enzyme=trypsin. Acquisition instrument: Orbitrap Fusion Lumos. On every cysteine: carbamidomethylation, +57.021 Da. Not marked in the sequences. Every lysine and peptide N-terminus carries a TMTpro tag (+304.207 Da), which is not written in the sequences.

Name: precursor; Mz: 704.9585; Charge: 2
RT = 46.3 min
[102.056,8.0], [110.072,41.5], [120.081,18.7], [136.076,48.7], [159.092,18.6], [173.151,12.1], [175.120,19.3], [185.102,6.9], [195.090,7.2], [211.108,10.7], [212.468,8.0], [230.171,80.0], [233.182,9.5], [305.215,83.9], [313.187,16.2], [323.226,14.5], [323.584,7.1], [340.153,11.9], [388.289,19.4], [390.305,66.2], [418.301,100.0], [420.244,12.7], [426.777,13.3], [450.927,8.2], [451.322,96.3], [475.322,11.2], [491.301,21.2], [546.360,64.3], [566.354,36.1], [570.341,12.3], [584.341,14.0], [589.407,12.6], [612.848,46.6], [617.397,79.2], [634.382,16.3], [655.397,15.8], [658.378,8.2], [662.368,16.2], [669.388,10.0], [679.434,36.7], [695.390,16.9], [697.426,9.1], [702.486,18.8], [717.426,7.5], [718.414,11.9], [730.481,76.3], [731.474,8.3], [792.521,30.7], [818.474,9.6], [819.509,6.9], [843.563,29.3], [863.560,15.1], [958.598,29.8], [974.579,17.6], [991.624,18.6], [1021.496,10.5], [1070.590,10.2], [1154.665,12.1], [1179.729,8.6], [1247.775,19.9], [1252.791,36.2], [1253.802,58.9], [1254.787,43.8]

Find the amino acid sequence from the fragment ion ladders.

The precursor appears at m/z 704.9585 with charge 2+; its neutral mass is 1407.902 Da.

Stepping through the y ions from the C-terminus, beginning from water plus a proton (19.018):
y1 451.322: +432.304 = K(+304.21)
y2 566.354: +115.032 = D
y3 679.434: +113.080 = L/I
y4 792.521: +113.087 = L/I
y5 863.560: +71.039 = A
y6 991.624: +128.064 = Q
Delta mass, final y ion to intact peptide (MH+): 417.29 = L/I with the terminal +304.21

With a proton (1.007) as the starting point, the b ladder from the N-terminus reads:
b1 418.301: +417.294 = L/I with the terminal +304.21
b2 546.360: +128.059 = Q
b3 617.397: +71.037 = A
b4 730.481: +113.084 = L/I
b5 843.563: +113.082 = L/I
b6 958.598: +115.035 = D
Last b ion to MH+ minus water: 432.30 = K(+304.21)

It matches IQALLDK, which is 1407.895 Da by calculation. The masses do not tell L from I, so that choice is not read from the ladders.

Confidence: confident, 99%
Annotated peaks: 418.30 b1; 451.32 y1; 305.22 whole tag; 617.40 b3; 730.48 b4; 390.31 a1; 546.36 b2; 679.43 y3; 566.35 y2; 792.52 y4; 958.60 b6; 843.56 b5; 702.49 a4; 991.62 y6; 974.58 y6-NH3; 313.19 internal QAL; 863.56 y5; 589.41 a3